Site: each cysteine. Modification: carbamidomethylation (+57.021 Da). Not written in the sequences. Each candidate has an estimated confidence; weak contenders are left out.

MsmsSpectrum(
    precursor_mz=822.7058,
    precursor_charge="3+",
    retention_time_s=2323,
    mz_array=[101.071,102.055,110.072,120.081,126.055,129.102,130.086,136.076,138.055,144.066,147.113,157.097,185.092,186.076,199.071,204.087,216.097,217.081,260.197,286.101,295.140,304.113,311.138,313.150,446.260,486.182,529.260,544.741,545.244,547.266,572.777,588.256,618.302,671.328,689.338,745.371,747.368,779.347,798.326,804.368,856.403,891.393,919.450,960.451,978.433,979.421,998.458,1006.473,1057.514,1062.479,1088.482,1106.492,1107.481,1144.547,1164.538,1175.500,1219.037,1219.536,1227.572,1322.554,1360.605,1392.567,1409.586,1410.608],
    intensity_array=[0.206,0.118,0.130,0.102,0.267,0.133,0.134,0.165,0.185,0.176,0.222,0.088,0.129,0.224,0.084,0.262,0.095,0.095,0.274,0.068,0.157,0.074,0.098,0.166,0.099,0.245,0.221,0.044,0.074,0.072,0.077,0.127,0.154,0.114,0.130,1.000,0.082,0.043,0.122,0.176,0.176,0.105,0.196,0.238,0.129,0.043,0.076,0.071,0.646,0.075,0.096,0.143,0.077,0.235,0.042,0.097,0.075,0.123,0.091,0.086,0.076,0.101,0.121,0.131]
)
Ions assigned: 147.113 = y1 +K | 260.197 = y2 +I | 446.260 = y4 +AD | 745.371 = y7 +PSD | 1057.514 = y10 +PSQ | 529.260 = y10^2+ | 1144.547 = y11 +S | 572.777 = y11^2+ | 311.138 = b2 +YF | 547.266 = b4 +VH | 618.302 = b5 +A | 689.338 = b6 +A | 804.368 = b7 +D | 891.393 = b8 +S | 978.433 = b9 +S | 1106.492 = b10 +Q | 1322.554 = b12 +SE | 1409.586 = b13 +S | 129.102 = y1-H2O | 130.086 = y1-NH3 | 856.403 = y8-NH3 | 779.347 = y15-H2O^2+ | 671.328 = b6-H2O | 1088.482 = b10-H2O | 544.741 = b10-H2O^2+ | 1175.500 = b11-H2O | 588.256 = b11-H2O^2+ | 1392.567 = b13-NH3 | 157.097 = internal-SP-CO | 185.092 = internal-SP | 199.071 = internal-SE-H2O | 216.097 = internal-SQ | 217.081 = internal-SE | 286.101 = internal-SES-H2O | 295.140 = internal-PSQ-H2O | 304.113 = internal-SES | 313.150 = internal-PSQ | 486.182 = internal-PSDAD | 101.071 = imm. Q | 102.055 = imm. E | 110.072 = imm. H | 120.081 = imm. F | 136.076 = imm. Y
Match: YFVHAADSSQSESPSQPSDADIK [99%]
PTMs: none
Formula: C105H156N28O41
Calculated mass: 2465.0983 Da
Mass error: -1.1 ppm
Matched intensity: 72%
Organism: Homo sapiens
Measured neutral mass: 2465.096 Da
Order taken from the database: Y1-F2, V3-H4, S11-E12, P14-Q16, P17-D19, A20-D21

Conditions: The sample is from Homo sapiens. Sample conditions: method: Q Exactive, LC-MS/MS. Fragmentation = HCD.